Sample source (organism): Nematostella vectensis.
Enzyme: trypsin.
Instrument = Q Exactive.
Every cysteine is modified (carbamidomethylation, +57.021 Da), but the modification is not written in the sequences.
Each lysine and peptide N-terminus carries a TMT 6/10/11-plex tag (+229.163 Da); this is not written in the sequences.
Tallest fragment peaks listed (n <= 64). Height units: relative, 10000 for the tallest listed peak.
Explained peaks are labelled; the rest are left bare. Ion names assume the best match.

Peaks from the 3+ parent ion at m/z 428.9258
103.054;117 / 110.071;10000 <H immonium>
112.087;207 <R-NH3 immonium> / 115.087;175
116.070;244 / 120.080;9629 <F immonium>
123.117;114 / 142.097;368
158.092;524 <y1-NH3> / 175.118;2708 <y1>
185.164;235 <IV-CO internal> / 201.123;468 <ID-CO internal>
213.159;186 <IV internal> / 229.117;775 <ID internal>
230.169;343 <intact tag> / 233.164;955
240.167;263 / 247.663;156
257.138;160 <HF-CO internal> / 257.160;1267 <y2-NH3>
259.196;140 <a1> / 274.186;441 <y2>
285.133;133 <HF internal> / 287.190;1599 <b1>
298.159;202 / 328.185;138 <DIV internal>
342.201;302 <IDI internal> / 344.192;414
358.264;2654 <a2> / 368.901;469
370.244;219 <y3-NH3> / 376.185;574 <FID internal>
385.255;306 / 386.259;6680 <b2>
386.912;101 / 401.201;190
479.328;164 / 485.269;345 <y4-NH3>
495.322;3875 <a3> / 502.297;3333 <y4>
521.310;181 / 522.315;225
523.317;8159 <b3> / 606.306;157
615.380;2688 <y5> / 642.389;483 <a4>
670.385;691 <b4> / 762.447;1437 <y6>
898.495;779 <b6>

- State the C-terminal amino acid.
  Residue: arginine (R).

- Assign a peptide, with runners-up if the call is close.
  GVHFIDIVR
Confidence in the match: 99%

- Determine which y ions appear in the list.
  y1, y2, y4, y5 and y6.

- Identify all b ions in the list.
  b1, b2, b3, b4 and b6.

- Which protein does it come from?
  Acyl-coenzyme A oxidase (NEMVEDRAFT_v1g235541, A7SJ50), residues 67 to 75.

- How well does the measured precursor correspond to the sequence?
  The error is +0.2 ppm relative to the theoretical m/z of 428.9257.